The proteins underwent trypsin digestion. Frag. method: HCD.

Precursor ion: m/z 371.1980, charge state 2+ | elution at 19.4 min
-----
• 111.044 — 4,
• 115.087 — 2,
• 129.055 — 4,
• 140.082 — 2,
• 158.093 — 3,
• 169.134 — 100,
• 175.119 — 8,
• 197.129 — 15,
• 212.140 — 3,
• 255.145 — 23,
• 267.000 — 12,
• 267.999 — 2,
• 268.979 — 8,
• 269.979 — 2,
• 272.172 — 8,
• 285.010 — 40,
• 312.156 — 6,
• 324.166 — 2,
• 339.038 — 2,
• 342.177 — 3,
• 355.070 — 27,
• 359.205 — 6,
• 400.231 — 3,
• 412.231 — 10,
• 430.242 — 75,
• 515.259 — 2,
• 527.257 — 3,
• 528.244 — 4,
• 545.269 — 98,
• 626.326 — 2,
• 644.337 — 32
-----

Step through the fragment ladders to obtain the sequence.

Precursor m/z 371.1980 at 2+ works out to 740.381 Da neutral mass.

y fragments, read from the C-terminus, starting with one water and one proton (19.018):
y1 175.119: +156.101 = R
y2 272.172: +97.053 = P
y3 359.205: +87.033 = S
y4 430.242: +71.037 = A
y5 545.269: +115.027 = D
y6 644.337: +99.068 = V
Remainder from the last y ion to MH+: 97.05 = P

b series (read from the N-terminus; start 1.007, a proton):
b2 197.129: +196.122 = maybe P + V; order not shown
b3 312.156: +115.027 = D

Calculated mass 740.382 Da; matched peptide PVDASPR.

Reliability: secure, 99%
Peak assignments: 158.093: y1-NH3; 169.134: a2; 175.119: y1; 197.129: b2; 255.145: y2-NH3; 272.172: y2; 312.156: b3; 342.177: y3-NH3; 359.205: y3; 412.231: y4-H2O; 430.242: y4; 527.257: y5-H2O; 528.244: y5-NH3; 545.269: y5; 626.326: y6-H2O; 644.337: y6